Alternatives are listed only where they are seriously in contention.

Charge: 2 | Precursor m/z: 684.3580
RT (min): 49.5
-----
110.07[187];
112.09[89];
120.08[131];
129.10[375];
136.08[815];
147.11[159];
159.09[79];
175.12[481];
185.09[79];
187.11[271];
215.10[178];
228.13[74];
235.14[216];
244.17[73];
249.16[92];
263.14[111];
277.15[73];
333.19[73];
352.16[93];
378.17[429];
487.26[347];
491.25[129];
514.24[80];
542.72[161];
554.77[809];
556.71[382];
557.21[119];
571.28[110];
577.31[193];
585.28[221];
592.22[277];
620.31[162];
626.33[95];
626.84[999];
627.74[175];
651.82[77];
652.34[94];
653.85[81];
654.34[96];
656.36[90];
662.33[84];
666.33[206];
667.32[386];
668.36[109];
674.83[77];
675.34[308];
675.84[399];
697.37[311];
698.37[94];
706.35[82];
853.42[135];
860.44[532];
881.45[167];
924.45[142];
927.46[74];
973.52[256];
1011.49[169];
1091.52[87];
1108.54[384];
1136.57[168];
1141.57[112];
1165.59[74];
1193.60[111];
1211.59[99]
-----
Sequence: DVYLYARPQSR
Posterior probability: 0.99
Chemical formula: C61H94N18O18 | Calculated mass: 1366.6993 Da | Mass error: +1.5 ppm | Cleavages seen: 6 of 10 | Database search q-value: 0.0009 | Order not fixed by the main ion series: Y5-R7, P8-S10
Annotation: {"626.84": "y10++", "136.08": "imm(Y)", "860.44": "y7-NH3+", "175.12": "y1+", "378.17": "b3+", "675.84": "p-NH3++", "487.26": "y4+", "697.37": "y6-NH3+", "675.34": "p-H2O++", "187.11": "a2+", "973.52": "y8-NH3+", "235.14": "internal VY-CO", "577.31": "y9++", "215.10": "b2+", "1136.57": "y9-NH3+", "881.45": "b7+", "491.25": "b4+", "263.14": "internal VY", "1193.60": "b10+", "626.33": "y5-NH3+", "249.16": "internal YL-CO", "112.09": "imm(R-NH3)", "1165.59": "a10+", "277.15": "internal YL"}

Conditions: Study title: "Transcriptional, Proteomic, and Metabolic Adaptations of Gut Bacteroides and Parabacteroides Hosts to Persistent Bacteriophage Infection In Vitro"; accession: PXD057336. Proteolytic enzyme: trypsin. The fragmentation method was HCD, and the measurements were made on Orbitrap Exploris 480.